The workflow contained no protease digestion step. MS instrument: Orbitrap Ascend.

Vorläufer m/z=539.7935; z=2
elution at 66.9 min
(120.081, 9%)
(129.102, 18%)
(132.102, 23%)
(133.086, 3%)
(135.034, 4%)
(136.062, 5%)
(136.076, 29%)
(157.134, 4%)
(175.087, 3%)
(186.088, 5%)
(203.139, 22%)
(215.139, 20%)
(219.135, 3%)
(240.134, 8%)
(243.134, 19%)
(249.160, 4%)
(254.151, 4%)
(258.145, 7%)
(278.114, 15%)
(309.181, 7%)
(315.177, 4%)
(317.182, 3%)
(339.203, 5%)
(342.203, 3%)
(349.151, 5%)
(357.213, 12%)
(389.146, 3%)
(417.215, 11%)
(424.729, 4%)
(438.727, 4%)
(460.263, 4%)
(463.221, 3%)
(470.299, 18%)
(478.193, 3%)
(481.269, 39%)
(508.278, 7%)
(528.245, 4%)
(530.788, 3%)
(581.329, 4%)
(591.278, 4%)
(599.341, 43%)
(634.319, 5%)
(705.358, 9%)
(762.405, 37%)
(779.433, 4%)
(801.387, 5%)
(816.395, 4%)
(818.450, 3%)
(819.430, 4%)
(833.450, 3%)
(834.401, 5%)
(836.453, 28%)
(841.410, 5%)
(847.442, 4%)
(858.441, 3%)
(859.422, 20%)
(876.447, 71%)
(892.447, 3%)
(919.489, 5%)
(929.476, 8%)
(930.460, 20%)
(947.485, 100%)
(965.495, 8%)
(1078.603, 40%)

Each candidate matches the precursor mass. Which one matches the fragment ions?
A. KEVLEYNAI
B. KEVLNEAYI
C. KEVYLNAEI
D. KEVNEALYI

Candidate A: KEVLEYNAI. Matched b and y ions by option: 11 for A, 5 for B, 6 for C and 4 for D.

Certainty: secure, 99%
Peaks accounted for:
- 132.102: y1
- 136.076: imm. Y
- 186.088: int NA
- 203.139: y2
- 215.139: int LE-CO
- 240.134: b2-H2O
- 243.134: int LE
- 258.145: b2
- 278.114: int YN
- 317.182: y3
- 339.203: b3-H2O
- 342.203: int EVL
- 349.151: int YNA
- 357.213: b3
- 438.727: b7^2
- 463.221: y4-NH3
- 470.299: b4
- 478.193: int EYNA
- 530.788: precursor-H2O^2
- 581.329: b5-H2O
- 591.278: y5-H2O
- 599.341: b5
- 762.405: b6
- 858.441: b7-H2O
- 859.422: b7-NH3
- 876.447: b7
- 919.489: a8
- 929.476: b8-H2O
- 930.460: b8-NH3
- 947.485: b8